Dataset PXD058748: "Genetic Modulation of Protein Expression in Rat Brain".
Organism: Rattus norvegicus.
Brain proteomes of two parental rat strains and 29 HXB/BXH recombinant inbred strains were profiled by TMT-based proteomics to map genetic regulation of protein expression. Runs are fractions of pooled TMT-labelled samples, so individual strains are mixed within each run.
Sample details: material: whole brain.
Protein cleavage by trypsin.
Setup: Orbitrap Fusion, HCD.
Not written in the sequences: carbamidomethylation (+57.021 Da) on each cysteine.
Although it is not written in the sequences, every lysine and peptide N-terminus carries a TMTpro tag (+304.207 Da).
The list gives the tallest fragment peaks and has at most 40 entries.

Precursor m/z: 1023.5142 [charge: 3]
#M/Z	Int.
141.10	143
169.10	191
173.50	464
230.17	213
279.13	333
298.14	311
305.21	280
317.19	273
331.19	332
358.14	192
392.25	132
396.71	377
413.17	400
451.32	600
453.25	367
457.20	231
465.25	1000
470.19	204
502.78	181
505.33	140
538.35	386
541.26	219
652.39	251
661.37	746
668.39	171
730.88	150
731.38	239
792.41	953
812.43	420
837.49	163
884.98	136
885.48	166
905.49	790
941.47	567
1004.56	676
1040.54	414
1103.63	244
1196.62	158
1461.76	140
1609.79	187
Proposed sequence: CPVMLVVGDNAPAEDGVVECNSK [0.99]
Elemental formula: C117[13C]14H216N30[15N]4O43S3 | Matched intensity: 66% | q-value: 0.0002 | Species: Rattus norvegicus | Order not shown by the fragments: P2-V3, G8-D15, G16-V17
Fragment annotation: 141.10 -> int AP-CO, 169.10 -> int AP, 298.14 -> int PAE, 305.21 -> tag ion, 358.14 -> int GDNA, 413.17 -> int PAED, 451.32 -> y1, 465.25 -> b1, 470.19 -> int PAEDG, 538.35 -> y2, 652.39 -> y3, 661.37 -> b3, 792.41 -> b4, 812.43 -> y4, 905.49 -> b5, 941.47 -> y5, 1004.56 -> b6, 1040.54 -> y6, 1103.63 -> b7, 1196.62 -> y8